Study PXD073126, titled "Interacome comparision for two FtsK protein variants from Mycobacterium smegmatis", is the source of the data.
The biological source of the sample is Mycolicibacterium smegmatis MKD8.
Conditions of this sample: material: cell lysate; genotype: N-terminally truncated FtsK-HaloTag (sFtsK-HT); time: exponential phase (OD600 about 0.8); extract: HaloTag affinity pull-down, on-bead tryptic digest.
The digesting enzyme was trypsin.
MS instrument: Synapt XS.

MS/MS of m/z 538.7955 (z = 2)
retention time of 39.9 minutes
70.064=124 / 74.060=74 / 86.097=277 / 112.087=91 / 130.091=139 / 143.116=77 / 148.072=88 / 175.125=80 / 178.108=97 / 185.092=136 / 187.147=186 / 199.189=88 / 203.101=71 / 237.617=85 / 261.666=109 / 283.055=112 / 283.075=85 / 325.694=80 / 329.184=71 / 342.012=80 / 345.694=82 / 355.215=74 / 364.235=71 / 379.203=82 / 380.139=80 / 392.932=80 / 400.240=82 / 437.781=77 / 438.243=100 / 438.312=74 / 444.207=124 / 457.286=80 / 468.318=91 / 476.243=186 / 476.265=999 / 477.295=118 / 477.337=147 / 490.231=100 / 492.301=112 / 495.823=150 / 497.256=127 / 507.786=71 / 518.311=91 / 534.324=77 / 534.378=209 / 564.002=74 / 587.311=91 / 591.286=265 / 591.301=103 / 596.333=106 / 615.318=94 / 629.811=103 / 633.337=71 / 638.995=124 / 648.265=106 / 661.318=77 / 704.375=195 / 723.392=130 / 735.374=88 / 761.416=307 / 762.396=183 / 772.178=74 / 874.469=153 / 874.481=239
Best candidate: TTLGLDPGFR (prob. 99%)
Mods: none | Formula: C48H77N13O15 | Calculated monoisotopic mass: 1075.5662 Da | Precursor error: +9.5 ppm | Share of listed intensity explained: 31% | Cleavages seen: 5 of 9 | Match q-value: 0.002 | Protein: Transcriptional accessory protein (D806_027950, A0A2U9PPS3) | Protein positions: 334-343 | Organism: Mycolicibacterium smegmatis | Neutral mass: 1075.576 Da | Stretches of unproven order: L3-G4, G8-R10
Interpreted peaks: immonium P 70.064, a1 74.060, immonium L/I 86.097, immonium R-17 112.087, b2-18 185.092, b2 203.101, y3 379.203, y4 476.265, y5 591.286, y6 704.375, y8 874.481